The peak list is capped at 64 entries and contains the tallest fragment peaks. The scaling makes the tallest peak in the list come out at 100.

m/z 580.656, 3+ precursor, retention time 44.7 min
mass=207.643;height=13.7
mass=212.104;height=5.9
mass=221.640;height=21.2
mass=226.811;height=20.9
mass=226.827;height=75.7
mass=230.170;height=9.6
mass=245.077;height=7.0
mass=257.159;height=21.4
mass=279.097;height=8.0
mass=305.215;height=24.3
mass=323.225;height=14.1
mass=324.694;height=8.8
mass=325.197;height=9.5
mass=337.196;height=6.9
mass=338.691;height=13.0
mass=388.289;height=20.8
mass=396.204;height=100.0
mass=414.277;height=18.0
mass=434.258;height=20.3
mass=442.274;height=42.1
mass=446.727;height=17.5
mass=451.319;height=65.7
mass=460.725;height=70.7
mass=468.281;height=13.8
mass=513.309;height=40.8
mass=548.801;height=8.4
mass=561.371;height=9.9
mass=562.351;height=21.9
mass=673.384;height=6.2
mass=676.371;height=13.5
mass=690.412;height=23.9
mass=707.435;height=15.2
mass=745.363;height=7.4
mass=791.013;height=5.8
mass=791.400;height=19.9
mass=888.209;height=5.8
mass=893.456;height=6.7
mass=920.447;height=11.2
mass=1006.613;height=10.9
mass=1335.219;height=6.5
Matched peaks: y(1) 451.319; y(3) 707.435; b(1) 442.274; b(1)++ 221.640; b(2) 513.309; b(2)++ 257.159; b(3) 676.371; b(3)++ 338.691; b(4) 791.400; b(4)++ 396.204; b(5) 920.447; b(5)++ 460.725; y(2)-H2O 561.371; y(2)-NH3 562.351; y(3)-NH3 690.412; a(1) 414.277; internal DE 245.077; internal YD 279.097; intact tag 305.215
Likeliest peptide: [+304.2071]-HAYDELQQK[+304.2071] 99%
Mods: a TMTpro tag on the N-terminus and a TMTpro tag on K9 | Molecular formula: C65[13C]14H124N16[15N]4O23 | Share of listed intensity explained: 65% | Species: Bdellovibrio bacteriovorus | Neutral mass: 1738.946 Da | Order taken from the database: none

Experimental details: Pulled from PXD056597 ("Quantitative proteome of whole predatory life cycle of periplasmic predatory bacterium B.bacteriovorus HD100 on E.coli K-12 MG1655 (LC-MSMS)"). Sample origin: Bdellovibrio bacteriovorus HD100. Recorded for this sample: strain: HD100 and K-12 MG1655; material: cell pellet; genotype: wild type; medium: Ca/HEPES buffer. Digest: trypsin. Spectra were acquired on Orbitrap Fusion Lumos.